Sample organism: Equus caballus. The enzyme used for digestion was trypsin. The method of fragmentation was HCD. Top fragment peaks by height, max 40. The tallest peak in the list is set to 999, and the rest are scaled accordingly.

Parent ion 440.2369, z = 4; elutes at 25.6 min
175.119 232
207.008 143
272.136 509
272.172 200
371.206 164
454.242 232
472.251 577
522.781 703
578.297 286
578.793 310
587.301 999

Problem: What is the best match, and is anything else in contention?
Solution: RDVTLEASRENSKPR (confident)

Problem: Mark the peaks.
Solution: 587.30 y10(2+) | 522.78 y9(2+) | 472.25 b4 | 272.14 b2 | 578.79 y10-17(2+) | 578.30 y10-18(2+) | 175.12 y1 | 454.24 b4-18 | 272.17 y2 | 371.21 b3

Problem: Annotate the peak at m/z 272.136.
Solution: m/z 272.136: b2, the first 2 residues (RD), charge 1+.

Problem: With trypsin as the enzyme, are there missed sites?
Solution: The sequence shows 2: after R1 and R9.

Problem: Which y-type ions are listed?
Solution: y1, y2, y9 and y10.